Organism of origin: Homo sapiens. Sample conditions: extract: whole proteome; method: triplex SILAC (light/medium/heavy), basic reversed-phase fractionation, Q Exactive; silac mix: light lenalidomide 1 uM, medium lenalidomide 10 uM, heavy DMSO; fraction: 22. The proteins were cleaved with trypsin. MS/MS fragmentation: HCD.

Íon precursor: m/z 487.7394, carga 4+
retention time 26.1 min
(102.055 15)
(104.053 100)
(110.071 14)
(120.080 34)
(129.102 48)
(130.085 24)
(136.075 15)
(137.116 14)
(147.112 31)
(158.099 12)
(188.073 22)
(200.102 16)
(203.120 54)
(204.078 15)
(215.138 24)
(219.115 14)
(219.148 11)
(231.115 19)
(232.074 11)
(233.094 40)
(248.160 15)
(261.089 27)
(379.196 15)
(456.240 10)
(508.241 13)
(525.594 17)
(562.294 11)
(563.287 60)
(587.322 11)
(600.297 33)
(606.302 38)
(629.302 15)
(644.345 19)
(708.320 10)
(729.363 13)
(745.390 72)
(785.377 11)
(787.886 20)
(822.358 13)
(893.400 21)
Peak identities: {"147.112": "y_1", "248.160": "y_2", "379.196": "y_3", "508.241": "y_4", "708.320": "y_6", "822.358": "y_7", "893.400": "y_8", "787.886": "y_13²⁺", "525.594": "y_13³⁺", "563.287": "y_14³⁺", "606.302": "y_15³⁺", "261.089": "b_2", "785.377": "b_13²⁺", "129.102": "y_1-H2O", "130.085": "y_1-NH3", "233.094": "a_2", "562.294": "int. EIYR", "102.055": "imm. E", "104.053": "imm. M", "110.071": "imm. H", "136.075": "imm. Y"}
Peptide call: MEIYRPHKANAEEMTK, probability 0.99
Modifications: none
Elemental formula: C83H134N24O26S2
Monoisotopic mass: 1946.9343 Da
Explained intensity: 57%
Species: Homo sapiens